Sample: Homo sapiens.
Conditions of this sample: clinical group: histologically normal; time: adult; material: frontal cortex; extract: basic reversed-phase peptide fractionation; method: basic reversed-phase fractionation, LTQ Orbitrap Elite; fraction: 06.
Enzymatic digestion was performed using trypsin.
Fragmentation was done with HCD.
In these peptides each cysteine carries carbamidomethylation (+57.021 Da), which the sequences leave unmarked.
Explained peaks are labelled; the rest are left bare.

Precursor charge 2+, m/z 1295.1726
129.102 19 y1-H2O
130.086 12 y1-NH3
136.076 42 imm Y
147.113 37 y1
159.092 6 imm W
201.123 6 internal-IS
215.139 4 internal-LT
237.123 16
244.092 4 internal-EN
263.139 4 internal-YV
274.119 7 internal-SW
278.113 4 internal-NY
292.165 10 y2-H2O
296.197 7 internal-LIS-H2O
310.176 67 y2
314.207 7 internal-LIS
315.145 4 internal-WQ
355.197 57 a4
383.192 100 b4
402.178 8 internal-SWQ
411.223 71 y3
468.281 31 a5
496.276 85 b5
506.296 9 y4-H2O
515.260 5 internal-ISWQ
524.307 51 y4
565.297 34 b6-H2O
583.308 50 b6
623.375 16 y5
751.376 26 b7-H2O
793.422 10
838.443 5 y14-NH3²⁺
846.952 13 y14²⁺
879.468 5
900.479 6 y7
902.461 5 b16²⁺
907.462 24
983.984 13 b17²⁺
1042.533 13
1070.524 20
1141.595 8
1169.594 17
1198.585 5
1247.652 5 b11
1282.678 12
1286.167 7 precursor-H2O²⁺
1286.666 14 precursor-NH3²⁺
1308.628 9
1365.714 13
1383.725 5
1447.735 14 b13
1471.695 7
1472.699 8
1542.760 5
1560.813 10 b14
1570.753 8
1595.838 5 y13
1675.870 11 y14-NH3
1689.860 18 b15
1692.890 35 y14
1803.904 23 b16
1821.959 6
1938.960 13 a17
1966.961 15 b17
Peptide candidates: {"[Gln->pyro-Glu]-QSALISWQPPRAEIENYVLTYK": "99%"}
Modifications: cyclisation to pyroglutamate on the N-terminus
Theoretical neutral mass: 2588.3275 Da
Precursor error: +1.2 ppm
Matched intensity: 84%
Taxon: Homo sapiens
Neutral mass: 2588.331 Da